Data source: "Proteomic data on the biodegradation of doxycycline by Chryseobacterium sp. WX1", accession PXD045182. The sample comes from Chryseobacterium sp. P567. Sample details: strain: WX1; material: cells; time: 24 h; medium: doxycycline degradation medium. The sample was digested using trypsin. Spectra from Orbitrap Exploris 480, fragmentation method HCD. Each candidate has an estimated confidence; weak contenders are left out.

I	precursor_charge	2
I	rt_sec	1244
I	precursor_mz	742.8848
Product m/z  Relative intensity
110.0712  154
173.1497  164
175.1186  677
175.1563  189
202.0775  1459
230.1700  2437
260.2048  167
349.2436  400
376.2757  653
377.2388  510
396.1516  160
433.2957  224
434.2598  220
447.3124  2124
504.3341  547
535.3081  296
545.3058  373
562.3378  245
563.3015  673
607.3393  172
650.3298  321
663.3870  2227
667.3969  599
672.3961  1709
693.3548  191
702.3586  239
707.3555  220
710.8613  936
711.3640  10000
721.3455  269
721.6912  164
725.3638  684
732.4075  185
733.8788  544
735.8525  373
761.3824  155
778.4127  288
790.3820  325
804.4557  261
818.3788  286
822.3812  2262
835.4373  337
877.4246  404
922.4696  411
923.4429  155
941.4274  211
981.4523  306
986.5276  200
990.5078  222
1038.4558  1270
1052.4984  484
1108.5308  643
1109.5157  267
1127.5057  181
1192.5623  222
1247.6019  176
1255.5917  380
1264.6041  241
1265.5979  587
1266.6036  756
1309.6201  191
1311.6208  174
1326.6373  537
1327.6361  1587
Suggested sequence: [+229.1629]-FGESGN[+0.9840]TDAK[+229.1629]
Reliability: 0.99
PTMs: a TMT 6/10/11-plex tag on the N-terminus, deamidation on N6 and a TMT 6/10/11-plex tag on K10
Chemical formula: C58[13C]8H103N13[15N]2O23
Theoretical neutral mass: 1483.7560 Da
Precursor error: -0.7 ppm
Matched intensity: 37%
Protein: PKD domain-containing protein (EU348_11675, A0A411DN53)
Order not fixed by the main ion series: none
Peak annotations:
| m/z | ion |
|---|---|
| 230.1700 | intact tag |
| 349.2436 | a1 |
| 376.2757 | y1 |
| 377.2388 | b1 |
| 434.2598 | b2 |
| 447.3124 | y2 |
| 535.3081 | a3 |
| 562.3378 | y3 |
| 563.3015 | b3 |
| 650.3298 | b4 |
| 663.3870 | y4 |
| 707.3555 | b5 |
| 733.8788 | precursor-H2O^2+ |
| 761.3824 | y5-NH3 |
| 778.4127 | y5 |
| 822.3812 | b6 |
| 835.4373 | y6 |
| 922.4696 | y7 |
| 1038.4558 | b8 |
| 1108.5308 | y9 |